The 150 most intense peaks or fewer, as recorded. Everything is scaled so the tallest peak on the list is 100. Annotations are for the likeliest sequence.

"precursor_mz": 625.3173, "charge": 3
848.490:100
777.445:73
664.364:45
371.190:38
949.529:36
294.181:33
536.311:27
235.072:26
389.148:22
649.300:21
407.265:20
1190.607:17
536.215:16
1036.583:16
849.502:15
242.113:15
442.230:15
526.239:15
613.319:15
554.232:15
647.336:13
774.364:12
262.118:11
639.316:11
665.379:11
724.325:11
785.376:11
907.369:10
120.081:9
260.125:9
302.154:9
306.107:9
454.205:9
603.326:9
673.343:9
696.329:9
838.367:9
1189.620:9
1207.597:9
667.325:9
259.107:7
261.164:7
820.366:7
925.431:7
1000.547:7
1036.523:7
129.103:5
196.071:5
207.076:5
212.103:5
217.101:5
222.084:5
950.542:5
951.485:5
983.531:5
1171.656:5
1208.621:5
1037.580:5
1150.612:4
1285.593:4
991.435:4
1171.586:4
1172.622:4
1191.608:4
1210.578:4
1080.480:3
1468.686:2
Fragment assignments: [(120.08, "immonium F"), (129.10, "y1-H2O+"), (207.08, "a2+"), (235.07, "b2+"), (242.11, "b3-CH4SO+"), (260.13, "SAT internal"), (294.18, "y2+"), (306.11, "b3+"), (371.19, "IQE internal"), (389.15, "b4-H2O+"), (407.27, "y3+"), (442.23, "AIQE internal"), (536.22, "b5-H2O+"), (536.31, "y4+"), (554.23, "b5+"), (639.32, "a6+"), (647.34, "y5-NH3+"), (649.30, "b6-H2O+"), (664.36, "y5+"), (667.33, "b6+"), (724.33, "b7+"), (777.45, "y6+"), (820.37, "b8-H2O+"), (838.37, "b8+"), (848.49, "y7+"), (949.53, "y8+"), (1036.58, "y9+"), (1037.58, "y9+ iso1"), (1080.48, "b11-NH3+"), (1150.61, "y10+"), (1189.62, "y11-H2O+"), (1190.61, "y11-NH3+"), (1191.61, "y11-NH3+ iso1"), (1210.58, "b12+")]
Peptide call: M(ox)SATFIGNSTAIQELFK, 0.95
Modified residues: oxidation on M1
Formula: C83H132N20O27S
Share of listed intensity explained: 72%
Bonds covered: 13 of 16
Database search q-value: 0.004
Observed mass: 1872.930 Da
Residues the ladder does not order: M1-S2, T4-F5, F16-K17

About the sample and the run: Taxonomy: Sus scrofa domesticus. Sample conditions: material: spermatozoa. Protease for the digest: trypsin. MS used: TripleTOF 5600.